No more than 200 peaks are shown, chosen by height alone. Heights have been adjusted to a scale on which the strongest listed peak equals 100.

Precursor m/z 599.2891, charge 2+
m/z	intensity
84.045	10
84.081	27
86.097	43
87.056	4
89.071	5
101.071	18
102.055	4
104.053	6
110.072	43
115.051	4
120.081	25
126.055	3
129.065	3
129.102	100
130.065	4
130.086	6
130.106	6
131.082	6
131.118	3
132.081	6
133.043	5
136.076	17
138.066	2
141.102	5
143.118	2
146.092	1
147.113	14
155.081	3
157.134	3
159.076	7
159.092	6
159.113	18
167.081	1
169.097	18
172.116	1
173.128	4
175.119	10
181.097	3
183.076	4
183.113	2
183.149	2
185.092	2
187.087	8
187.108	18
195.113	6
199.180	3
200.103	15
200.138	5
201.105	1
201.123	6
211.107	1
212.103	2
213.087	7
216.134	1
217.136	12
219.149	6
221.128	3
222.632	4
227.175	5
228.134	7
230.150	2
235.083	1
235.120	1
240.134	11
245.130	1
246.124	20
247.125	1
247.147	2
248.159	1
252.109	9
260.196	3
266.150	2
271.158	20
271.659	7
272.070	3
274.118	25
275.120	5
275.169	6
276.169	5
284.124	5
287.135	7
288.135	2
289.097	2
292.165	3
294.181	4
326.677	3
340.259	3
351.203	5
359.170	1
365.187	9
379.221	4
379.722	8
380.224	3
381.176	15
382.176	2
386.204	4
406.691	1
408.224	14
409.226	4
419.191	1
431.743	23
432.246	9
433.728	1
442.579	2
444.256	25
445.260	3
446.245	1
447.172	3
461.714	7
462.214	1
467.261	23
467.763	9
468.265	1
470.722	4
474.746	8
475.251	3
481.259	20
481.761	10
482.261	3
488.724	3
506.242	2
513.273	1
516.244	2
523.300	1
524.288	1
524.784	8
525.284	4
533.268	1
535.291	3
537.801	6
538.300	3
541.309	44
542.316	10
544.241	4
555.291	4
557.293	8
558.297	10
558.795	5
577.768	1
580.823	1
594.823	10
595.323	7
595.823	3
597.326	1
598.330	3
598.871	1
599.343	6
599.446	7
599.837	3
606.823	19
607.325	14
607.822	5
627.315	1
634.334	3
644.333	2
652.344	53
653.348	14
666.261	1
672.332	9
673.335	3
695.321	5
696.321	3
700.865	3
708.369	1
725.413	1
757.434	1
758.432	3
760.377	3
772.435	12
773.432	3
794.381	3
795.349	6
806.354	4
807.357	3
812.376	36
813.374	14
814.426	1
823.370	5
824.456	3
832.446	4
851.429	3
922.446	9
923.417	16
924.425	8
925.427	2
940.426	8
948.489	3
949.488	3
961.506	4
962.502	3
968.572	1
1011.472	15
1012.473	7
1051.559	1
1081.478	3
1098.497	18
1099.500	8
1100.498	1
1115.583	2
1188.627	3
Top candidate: VSAQC[+57.0215]PFGGFK
Confidence in the match: 99%
Modifications: carbamidomethylation on C5 | Formula: C54H80N14O15S | Calculated monoisotopic mass: 1196.5648 Da | Source protein: Aldehyde dehydrogenase 1A1 (ALDH1A1, P00352) | Taxon: Homo sapiens | Neutral mass: 1196.564 Da
Fragment ions:
m/z 147.113: y1
m/z 294.181: y2
m/z 351.203: y3
m/z 408.224: y4
m/z 555.291: y5
m/z 652.344: y6
m/z 326.677: y6^2+
m/z 812.376: y7
m/z 406.691: y7^2+
m/z 940.426: y8
m/z 470.722: y8^2+
m/z 1011.472: y9
m/z 506.242: y9^2+
m/z 1098.497: y10
m/z 187.108: b2
m/z 386.204: b4
m/z 129.102: y1-H2O
m/z 130.086: y1-NH3
m/z 276.169: y2-H2O
m/z 795.349: y7-NH3
m/z 1081.478: y10-NH3
m/z 169.097: b2-H2O
m/z 240.134: b3-H2O
m/z 159.113: a2
m/z 230.150: a3
m/z 287.135: int SAQ
m/z 359.170: int PFGG
m/z 84.045: immonium Q-NH3
m/z 84.081: immonium K-NH3
m/z 101.071: immonium Q
m/z 120.081: immonium F
m/z 133.043: immonium C(cam)
m/z 130.106: y1-H2O isotope
m/z 288.135: int SAQ isotope
m/z 409.226: y4 isotope
m/z 653.348: y6 isotope
m/z 813.374: y7 isotope
m/z 1012.473: y9 isotope
m/z 1099.500: y10 isotope
m/z 1100.498: y10 2nd isotope

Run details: Derived from Homo sapiens. Conditions of this sample: run type: fraction series; strain: Hep3B; material: cells; health: hepatocellular carcinoma; method: Q Exactive, data-dependent LC-MS/MS; fraction: fraction 10. These are HCD spectra.